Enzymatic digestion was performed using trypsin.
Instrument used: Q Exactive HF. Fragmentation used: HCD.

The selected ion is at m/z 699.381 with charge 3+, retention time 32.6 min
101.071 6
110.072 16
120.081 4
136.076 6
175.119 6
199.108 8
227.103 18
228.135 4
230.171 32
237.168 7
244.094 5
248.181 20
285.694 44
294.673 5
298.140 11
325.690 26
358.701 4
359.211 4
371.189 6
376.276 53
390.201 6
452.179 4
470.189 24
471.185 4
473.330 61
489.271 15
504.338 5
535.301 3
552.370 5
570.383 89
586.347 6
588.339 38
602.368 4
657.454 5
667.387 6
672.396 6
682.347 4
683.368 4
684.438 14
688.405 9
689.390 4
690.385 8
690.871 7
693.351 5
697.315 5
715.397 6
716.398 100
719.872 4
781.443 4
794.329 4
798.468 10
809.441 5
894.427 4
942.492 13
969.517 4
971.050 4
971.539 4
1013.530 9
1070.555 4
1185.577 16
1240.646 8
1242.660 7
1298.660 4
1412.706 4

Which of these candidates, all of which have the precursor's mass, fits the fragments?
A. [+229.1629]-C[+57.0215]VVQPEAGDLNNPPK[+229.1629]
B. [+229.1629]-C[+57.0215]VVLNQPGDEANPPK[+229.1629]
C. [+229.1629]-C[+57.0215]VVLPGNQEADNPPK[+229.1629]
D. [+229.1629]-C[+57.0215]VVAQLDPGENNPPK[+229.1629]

A: [+229.1629]-C[+57.0215]VVQPEAGDLNNPPK[+229.1629]. Matched b and y ions: 17 for A, 9 for B, 11 for C and 11 for D.

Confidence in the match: very high
Ion assignments:
376.276,y1 +K[+229.1629]
473.330,y2 +P
237.168,y2²⁺
570.383,y3 +P
285.694,y3²⁺
798.468,y5 +NN
690.871,y11²⁺
390.201,b1 +[+229.1629]-C[+57.0215]
489.271,b2 +V
588.339,b3 +V
716.398,b4 +Q
942.492,b6 +PE
1013.530,b7 +A
1070.555,b8 +G
1185.577,b9 +D
1298.660,b10 +L
1412.706,b11 +N
552.370,y3-H2O
781.443,y5-NH3
688.405,a4
199.108,PE-CO internal
227.103,PE internal
228.135,VQ internal
244.094,AGD internal
298.140,PEA internal
470.189,PEAGD internal
101.071,Imm-Q
230.171,cleaved tag